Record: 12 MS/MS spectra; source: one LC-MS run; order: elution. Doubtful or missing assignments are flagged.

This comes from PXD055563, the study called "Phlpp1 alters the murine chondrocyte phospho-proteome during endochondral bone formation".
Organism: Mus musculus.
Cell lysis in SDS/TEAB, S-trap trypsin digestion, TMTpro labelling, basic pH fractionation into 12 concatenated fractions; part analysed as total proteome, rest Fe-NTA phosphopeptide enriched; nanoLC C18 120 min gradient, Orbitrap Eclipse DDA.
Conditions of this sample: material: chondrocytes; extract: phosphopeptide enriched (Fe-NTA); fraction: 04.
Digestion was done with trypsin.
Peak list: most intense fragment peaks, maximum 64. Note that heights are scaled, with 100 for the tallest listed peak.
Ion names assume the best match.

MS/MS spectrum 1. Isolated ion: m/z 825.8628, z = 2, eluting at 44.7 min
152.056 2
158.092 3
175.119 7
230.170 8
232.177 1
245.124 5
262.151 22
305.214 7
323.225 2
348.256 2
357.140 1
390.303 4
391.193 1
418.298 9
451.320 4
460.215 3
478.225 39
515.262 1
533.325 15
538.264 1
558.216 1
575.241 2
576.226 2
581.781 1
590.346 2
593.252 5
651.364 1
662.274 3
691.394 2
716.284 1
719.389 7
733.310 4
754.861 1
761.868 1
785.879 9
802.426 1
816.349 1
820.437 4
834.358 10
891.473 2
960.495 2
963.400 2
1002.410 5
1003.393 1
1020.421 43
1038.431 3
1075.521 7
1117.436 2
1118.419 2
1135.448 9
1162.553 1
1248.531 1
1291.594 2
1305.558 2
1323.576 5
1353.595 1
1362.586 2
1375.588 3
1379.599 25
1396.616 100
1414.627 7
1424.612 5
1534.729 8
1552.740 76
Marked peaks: 1020.421 y10-H3PO4+ | 478.225 y4+ | 262.151 y2+ | 533.325 b2+ | 834.358 y8-H3PO4+ | 418.298 b1+ | 1135.448 y11-H3PO4+ | 719.389 b4+ | 175.119 y1+ | 1075.521 b8-H3PO4+ | 305.214 cleaved tag | 593.252 y5+ | 245.124 y2-NH3+ | 733.310 y7-H3PO4+ | 820.437 b5+ | 390.303 a1+ | 662.274 y6-H3PO4+ | 460.215 y4-H2O+ | 158.092 y1-NH3+ | 1291.594 b10-H3PO4+ | 691.394 a4+ | 963.400 y9-H3PO4+ | 891.473 b6+ | 575.241 y5-H2O+ | 590.346 b3+ | 576.226 y5-NH3+ | 960.495 b7-H3PO4+ | 391.193 y3+ | 802.426 b5-H2O+ | 1162.553 b9-H3PO4+
Putative IDs:
#1 [TMTpro]-LDGETAS[Phospho]DSESR [firm]

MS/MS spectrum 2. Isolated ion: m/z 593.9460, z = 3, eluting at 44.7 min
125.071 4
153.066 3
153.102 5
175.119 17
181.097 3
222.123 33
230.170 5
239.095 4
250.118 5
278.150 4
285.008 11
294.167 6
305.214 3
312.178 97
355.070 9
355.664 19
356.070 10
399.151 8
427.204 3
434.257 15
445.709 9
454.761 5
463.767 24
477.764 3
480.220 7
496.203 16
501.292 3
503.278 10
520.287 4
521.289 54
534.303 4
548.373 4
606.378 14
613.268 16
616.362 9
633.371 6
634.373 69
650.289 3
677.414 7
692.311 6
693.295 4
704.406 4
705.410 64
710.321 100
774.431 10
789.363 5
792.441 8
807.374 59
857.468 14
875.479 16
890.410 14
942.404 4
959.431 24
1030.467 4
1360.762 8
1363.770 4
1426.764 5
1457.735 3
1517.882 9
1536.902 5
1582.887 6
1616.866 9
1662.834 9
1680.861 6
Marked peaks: 710.321 y6+ | 312.178 y2+ | 634.373 b3+ | 705.410 b4+ | 807.374 y7+ | 521.289 b2+ | 355.664 y6++ | 175.119 y1+ | 875.479 b6-H3PO4+ | 613.268 y5+ | 496.203 PPGED internal | 434.257 b1+ | 606.378 a3+ | 890.410 y8-H3PO4+ | 503.278 b2-H2O+ | 774.431 b5-H2O+ | 616.362 b3-H2O+ | 445.709 y8-H3PO4++ | 399.151 PGED internal | 792.441 b5+ | 677.414 a4+ | 692.311 y6-H2O+ | 294.167 y2-H2O+ | 789.363 y7-H2O+ | 693.295 y6-NH3+ | 427.204 y3+ | 305.214 cleaved tag
Putative IDs:
#1 [TMTpro]-ESLAST[Phospho]PPGEDHR [firm]

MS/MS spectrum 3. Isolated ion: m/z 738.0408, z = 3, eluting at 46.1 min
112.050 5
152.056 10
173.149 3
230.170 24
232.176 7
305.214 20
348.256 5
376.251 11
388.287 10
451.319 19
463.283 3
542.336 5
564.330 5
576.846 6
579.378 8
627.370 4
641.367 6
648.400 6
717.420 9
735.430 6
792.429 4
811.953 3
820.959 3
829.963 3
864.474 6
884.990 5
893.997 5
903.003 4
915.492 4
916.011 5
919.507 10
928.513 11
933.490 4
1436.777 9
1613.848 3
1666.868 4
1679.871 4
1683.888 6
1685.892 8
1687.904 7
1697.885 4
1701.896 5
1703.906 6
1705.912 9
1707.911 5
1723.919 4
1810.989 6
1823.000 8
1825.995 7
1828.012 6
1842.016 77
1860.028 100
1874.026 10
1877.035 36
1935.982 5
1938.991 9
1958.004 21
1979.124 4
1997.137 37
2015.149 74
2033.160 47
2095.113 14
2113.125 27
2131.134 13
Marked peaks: 305.214 cleaved tag | 451.319 y1+ | 376.251 b1+ | 579.378 y2+ | 576.846 b6-H3PO4++ | 641.367 b7-H3PO4++ | 864.474 y5-H3PO4+ | 648.400 y3-H3PO4+ | 735.430 y4-H3PO4+ | 542.336 b5++ | 564.330 b3+ | 348.256 a1+ | 463.283 b2+
Putative IDs:
#1 [TMTpro]-ASTSK[TMTpro]S[Phospho]ESS[Phospho]QK[TMTpro] [fair]
#2 [TMTpro]-ASTSK[TMTpro]S[Phospho]ES[Phospho]SQK[TMTpro] [speculative]
Too few site-determining ions to place the modification firmly.

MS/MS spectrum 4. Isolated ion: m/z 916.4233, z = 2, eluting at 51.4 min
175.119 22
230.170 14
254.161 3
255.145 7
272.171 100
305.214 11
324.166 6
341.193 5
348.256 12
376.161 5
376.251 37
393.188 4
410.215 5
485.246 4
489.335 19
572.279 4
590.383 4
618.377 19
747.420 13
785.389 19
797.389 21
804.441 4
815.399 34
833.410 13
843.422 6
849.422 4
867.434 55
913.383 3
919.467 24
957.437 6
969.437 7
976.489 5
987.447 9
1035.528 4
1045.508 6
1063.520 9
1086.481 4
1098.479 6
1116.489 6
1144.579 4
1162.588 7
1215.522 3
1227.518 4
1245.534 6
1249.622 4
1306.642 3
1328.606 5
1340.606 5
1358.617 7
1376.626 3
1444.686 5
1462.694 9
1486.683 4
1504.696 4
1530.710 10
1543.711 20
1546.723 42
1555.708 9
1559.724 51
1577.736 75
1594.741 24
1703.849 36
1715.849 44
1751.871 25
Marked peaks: 272.171 y2+ | 867.434 parent-H3PO4++ | 376.251 b1+ | 815.399 y9-H3PO4+ | 919.467 b6+ | 175.119 y1+ | 489.335 b2+ | 618.377 b3+ | 747.420 b4+ | 348.256 a1+ | 305.214 cleaved tag | 1063.520 b8+ | 1462.694 b13-H3PO4+ | 987.447 y11-H3PO4+ | 1162.588 b9+ | 255.145 y2-NH3+ | 1358.617 y14-H3PO4+ | 1045.508 b8-H2O+ | 1116.489 y12-H3PO4+ | 1245.534 y13-H3PO4+ | 341.193 y3-H3PO4+ | 376.161 y7-H2O++ | 976.489 b7+ | 572.279 y6-H3PO4+ | 1035.528 a8+ | 1249.622 b10+ | 804.441 b5+ | 485.246 y5-H3PO4+ | 590.383 a3+ | 1144.579 b9-H2O+ | 913.383 y9+ | 254.161 y2-H2O+ | 1306.642 b11+
Putative IDs:
#1 [TMTpro]-ALEEGDGSVSGSS[Phospho]PR [firm]

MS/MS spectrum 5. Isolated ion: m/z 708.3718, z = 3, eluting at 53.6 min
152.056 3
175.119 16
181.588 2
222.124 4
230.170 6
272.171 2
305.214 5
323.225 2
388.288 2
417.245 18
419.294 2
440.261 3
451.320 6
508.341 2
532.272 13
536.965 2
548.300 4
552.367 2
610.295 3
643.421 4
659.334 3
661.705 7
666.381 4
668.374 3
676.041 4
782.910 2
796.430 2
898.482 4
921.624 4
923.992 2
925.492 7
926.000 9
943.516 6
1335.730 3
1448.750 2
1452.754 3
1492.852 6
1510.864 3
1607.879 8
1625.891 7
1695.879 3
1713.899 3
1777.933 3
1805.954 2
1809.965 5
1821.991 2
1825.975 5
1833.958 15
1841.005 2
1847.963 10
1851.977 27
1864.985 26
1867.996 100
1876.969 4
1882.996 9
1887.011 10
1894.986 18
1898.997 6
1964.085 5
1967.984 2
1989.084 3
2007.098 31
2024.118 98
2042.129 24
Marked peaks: 417.245 y3+ | 175.119 y1+ | 532.272 y4+ | 926.000 b11-H3PO4++ | 305.214 cleaved tag | 643.421 b3-H3PO4+ | 782.910 y11-H3PO4++ | 796.430 b8++
Putative IDs:
#1 [TMTpro]-RLS[Phospho]SSEK[TMTpro]DDLER [tentative]
#2 [TMTpro]-RLSSS[Phospho]EK[TMTpro]DDLER [speculative]
#3 [TMTpro]-RLSS[Phospho]SEK[TMTpro]DDLER [speculative]
Too few site-determining ions to place the modification firmly.

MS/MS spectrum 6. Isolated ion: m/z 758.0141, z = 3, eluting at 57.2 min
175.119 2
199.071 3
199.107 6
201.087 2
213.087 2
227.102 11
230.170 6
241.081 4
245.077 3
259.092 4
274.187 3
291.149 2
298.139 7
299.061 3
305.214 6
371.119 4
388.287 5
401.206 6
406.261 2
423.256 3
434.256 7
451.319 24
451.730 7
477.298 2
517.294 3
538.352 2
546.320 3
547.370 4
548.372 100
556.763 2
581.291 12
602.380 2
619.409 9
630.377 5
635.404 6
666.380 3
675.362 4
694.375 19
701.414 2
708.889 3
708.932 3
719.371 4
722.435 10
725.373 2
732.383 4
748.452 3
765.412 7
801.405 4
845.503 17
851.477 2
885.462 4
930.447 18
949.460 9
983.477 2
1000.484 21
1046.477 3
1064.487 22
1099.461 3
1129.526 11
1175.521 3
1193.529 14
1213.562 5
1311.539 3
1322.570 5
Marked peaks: 548.372 y2+ | 451.319 y1+ | 845.503 y5+ | 619.409 y3+ | 298.139 PEA internal | 305.214 cleaved tag | 732.383 b5-H3PO4+ | 675.362 b4-H3PO4+ | 423.256 y5++ | 748.452 y4+ | 1099.461 b8-H3PO4+ | 546.320 b3-H3PO4+ | 406.261 b1+ | 477.298 b2+ | 602.380 y3-NH3+
Putative IDs:
#1 [TMTpro]-TAS[Phospho]EGS[Phospho]EAETPEAPK[TMTpro] [fair]
#2 [TMTpro]-TAS[Phospho]EGSEAET[Phospho]PEAPK[TMTpro] [speculative]
Too few site-determining ions to place the modification firmly.

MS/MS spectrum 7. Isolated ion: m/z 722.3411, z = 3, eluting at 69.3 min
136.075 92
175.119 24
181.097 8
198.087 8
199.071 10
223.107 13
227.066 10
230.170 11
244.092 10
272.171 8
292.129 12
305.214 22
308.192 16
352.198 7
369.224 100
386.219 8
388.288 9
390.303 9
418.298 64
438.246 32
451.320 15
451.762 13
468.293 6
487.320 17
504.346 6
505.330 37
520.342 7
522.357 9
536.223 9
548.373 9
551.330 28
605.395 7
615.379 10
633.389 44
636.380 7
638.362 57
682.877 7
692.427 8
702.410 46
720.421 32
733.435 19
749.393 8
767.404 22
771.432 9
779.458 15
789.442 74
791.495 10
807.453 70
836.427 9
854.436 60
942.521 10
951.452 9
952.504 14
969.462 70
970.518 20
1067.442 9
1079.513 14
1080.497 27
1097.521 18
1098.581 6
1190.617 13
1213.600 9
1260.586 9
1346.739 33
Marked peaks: 369.224 y3+ | 136.075 imm(Y) | 789.442 b5-H2O+ | 807.453 b5+ | 969.462 y9-H3PO4+ | 418.298 b1+ | 854.436 y8-H3PO4+ | 638.362 y6-H3PO4+ | 702.410 b4-H2O+ | 633.389 b3+ | 505.330 b2+ | 720.421 b4+ | 438.246 y4-H3PO4+ | 551.330 y5-H3PO4+ | 175.119 y1+ | 305.214 cleaved tag | 767.404 y7-H3PO4+ | 970.518 b6+ | 1097.521 y10-H3PO4+ | 487.320 b2-H2O+ | 779.458 a5+ | 952.504 b6-H2O+ | 292.129 YQ internal | 615.379 b3-H2O+ | 244.092 QD internal | 942.521 a6+ | 1067.442 y9+ | 1260.586 y11-H3PO4+ | 390.303 a1+ | 536.223 y4+ | 1213.600 b8+ | 272.171 y2+ | 692.427 a4+ | 352.198 y3-NH3+ | 605.395 a3+ | 1098.581 b7+
Putative IDs:
#1 [TMTpro]-LSQSSYQDSESLS[Phospho]PPR [firm]

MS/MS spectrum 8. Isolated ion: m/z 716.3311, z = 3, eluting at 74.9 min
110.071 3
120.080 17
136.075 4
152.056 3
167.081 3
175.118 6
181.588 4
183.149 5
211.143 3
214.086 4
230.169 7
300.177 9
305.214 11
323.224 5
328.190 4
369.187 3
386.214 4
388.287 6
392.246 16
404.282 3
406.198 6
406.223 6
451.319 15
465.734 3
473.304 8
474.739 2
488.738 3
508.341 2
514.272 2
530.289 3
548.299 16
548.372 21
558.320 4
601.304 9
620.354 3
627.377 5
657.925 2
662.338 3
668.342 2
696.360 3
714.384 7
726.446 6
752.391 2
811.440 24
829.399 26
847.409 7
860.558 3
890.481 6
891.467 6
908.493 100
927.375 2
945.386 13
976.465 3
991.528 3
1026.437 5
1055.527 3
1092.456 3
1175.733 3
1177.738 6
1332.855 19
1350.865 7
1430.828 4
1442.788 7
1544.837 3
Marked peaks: 908.493 y9+ | 811.440 y8+ | 120.080 imm(F) | 392.246 b1+ | 548.299 b3-H3PO4+ | 945.386 b6+ | 305.214 cleaved tag | 601.304 y6+ | 847.409 b6-H3PO4+ | 714.384 y7+ | 175.118 y1+ | 406.223 y8++ | 891.467 y9-NH3+ | 890.481 y9-H2O+ | 183.149 PL-CO internal | 386.214 y4+ | 1092.456 b7+ | 991.528 y10-CH4SO+ | 369.187 y4-NH3+ | 211.143 PL internal | 1055.527 y10+ | 514.272 y5+ | 927.375 b6-H2O+
Putative IDs:
#1 [TMTpro]-SSS[Phospho]PSDFM[Oxidation]PPLSQGPGR [fair]
#2 [TMTpro]-SS[Phospho]SPSDFM[Oxidation]PPLSQGPGR [speculative]
Too few site-determining ions to place the modification firmly.

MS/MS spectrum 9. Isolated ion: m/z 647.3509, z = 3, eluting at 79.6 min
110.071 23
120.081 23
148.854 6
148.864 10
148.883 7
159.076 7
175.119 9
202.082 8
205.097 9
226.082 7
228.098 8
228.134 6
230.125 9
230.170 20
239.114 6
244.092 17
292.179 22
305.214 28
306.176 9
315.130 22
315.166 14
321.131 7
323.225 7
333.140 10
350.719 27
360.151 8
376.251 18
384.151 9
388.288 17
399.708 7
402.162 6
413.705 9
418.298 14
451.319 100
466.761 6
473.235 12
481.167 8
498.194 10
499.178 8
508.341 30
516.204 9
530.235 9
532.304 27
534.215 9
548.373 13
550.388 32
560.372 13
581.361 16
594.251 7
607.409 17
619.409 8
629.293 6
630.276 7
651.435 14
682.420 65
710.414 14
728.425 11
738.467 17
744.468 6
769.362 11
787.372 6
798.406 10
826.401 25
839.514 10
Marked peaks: 451.319 y1+ | 550.388 y2+ | 305.214 cleaved tag | 532.304 b3-H3PO4+ | 826.401 b5+ | 120.081 imm(F) | 376.251 b1+ | 738.467 y4+ | 651.435 y3+ | 728.425 b5-H3PO4+ | 839.514 y5+ | 798.406 a5+ | 630.276 b3+
Putative IDs:
#1 [TMTpro]-ASS[Phospho]PVFGATSTVK[TMTpro] [good]
#2 [TMTpro]-AS[Phospho]SPVFGATSTVK[TMTpro] [speculative]
Too few site-determining ions to place the modification firmly.

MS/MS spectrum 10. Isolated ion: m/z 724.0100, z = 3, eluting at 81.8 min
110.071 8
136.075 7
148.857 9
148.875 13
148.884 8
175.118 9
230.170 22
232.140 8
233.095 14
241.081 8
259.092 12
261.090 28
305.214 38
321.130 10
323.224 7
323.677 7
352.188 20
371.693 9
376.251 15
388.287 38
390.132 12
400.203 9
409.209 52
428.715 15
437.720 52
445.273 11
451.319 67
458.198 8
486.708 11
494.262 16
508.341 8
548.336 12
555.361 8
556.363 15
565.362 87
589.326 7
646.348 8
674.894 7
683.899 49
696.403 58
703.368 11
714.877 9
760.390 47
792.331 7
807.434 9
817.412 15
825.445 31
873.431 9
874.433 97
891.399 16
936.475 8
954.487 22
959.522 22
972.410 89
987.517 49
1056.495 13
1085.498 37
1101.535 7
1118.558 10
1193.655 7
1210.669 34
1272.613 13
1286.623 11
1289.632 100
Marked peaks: 874.433 b9-H3PO4+ | 972.410 b9+ | 565.362 y2+ | 451.319 y1+ | 696.403 y3+ | 987.517 b10-H3PO4+ | 760.390 b7-H3PO4+ | 305.214 cleaved tag | 1085.498 b10+ | 825.445 y4+ | 261.090 ME internal | 954.487 y5+ | 376.251 b1+ | 817.412 b8-H3PO4+ | 233.095 ME-CO internal | 548.336 y2-NH3+ | 390.132 MEE internal | 259.092 EE internal | 445.273 b2-H3PO4+ | 703.368 b6-H3PO4+ | 1118.558 b11-H3PO4+ | 807.434 y4-H2O+ | 646.348 b5-H3PO4+ | 936.475 y5-H2O+ | 241.081 EE-H2O internal | 589.326 b4-H3PO4+
Putative IDs:
#1 [TMTpro]-AS[Phospho]SGGGGGGLMEEMNK[TMTpro] [tentative]
#2 [TMTpro]-ASS[Phospho]GGGGGGLMEEMNK[TMTpro] [tentative]
Too few site-determining ions to place the modification firmly.

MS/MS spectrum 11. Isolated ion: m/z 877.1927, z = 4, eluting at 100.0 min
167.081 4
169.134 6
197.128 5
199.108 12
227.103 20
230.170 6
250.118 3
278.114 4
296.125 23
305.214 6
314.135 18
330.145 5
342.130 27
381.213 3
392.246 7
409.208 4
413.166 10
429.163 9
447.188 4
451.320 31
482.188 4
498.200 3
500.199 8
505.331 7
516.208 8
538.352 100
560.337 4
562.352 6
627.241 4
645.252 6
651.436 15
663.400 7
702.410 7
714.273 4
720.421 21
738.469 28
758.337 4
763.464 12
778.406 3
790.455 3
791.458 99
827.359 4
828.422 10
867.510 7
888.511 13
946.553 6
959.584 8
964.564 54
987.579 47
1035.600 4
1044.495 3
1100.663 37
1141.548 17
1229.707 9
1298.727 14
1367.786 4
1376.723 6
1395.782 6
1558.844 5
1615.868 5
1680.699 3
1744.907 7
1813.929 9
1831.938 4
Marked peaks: 538.352 y2+ | 791.458 b6+ | 964.564 y6+ | 987.579 b8+ | 1100.663 b9+ | 451.320 y1+ | 738.469 y4+ | 342.130 PED internal | 296.125 SPE-H2O internal | 720.421 b5+ | 227.103 PE internal | 314.135 SPE internal | 651.436 y3+ | 1298.727 b11-H3PO4+ | 888.511 b7+ | 763.464 a6+ | 199.108 PE-CO internal | 413.166 PEDA internal | 1229.707 b10+ | 429.163 SPED internal | 959.584 a8+ | 663.400 b4+ | 505.331 b2+ | 867.510 y5+ | 1744.907 b15-H3PO4+ | 702.410 b5-H2O+ | 392.246 b1+ | 169.134 PV-CO internal | 562.352 b3+ | 1376.723 y10+ | 1395.782 b12-H3PO4+ | 946.553 y6-H2O+ | 305.214 cleaved tag | 1558.844 b13-H3PO4+ | 197.128 PV internal | 1615.868 b14-H3PO4+ | 1035.600 y7+ | 1831.938 b16-H3PO4+ | 447.188 PYGE internal
Putative IDs:
#1 [TMTpro]-SLGTGAPVIES[Phospho]PYGESISPEDAPESISK[TMTpro] [firm]

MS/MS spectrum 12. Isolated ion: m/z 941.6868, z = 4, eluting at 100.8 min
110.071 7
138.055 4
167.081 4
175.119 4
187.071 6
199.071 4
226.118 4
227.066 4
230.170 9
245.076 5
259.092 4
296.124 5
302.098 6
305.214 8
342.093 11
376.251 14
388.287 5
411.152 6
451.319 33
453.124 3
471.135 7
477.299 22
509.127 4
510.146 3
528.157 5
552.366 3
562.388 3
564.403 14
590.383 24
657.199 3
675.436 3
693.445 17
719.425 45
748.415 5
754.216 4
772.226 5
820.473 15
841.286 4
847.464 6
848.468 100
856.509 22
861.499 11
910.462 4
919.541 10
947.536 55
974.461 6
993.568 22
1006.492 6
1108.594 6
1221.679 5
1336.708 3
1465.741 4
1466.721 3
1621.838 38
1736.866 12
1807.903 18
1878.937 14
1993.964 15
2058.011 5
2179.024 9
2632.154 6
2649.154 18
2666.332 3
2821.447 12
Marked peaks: 848.468 b5+ | 947.536 b6+ | 719.425 b4+ | 1621.838 y11+ | 451.319 y1+ | 590.383 b3+ | 993.568 y5+ | 477.299 b2+ | 856.509 y4+ | 1807.903 y13+ | 693.445 y3+ | 1993.964 y15+ | 820.473 a5+ | 1878.937 y14+ | 376.251 b1+ | 564.403 y2+ | 1736.866 y12+ | 919.541 a6+ | 305.214 cleaved tag | 110.071 imm(H) | 302.098 DEG internal | 187.071 EG internal | 1108.594 y6+ | 1221.679 y7+ | 245.076 ED internal | 1465.741 y9+ | 227.066 ED-H2O internal | 509.127 PS[Phospho]ED internal | 259.092 EE internal | 562.388 a3+ | 1336.708 y8+ | 675.436 y3-H2O+
Putative IDs:
#1 [TMTpro]-ATIEEVPS[Phospho]EDEGEDAADGVEDLDHYELK[TMTpro] [firm]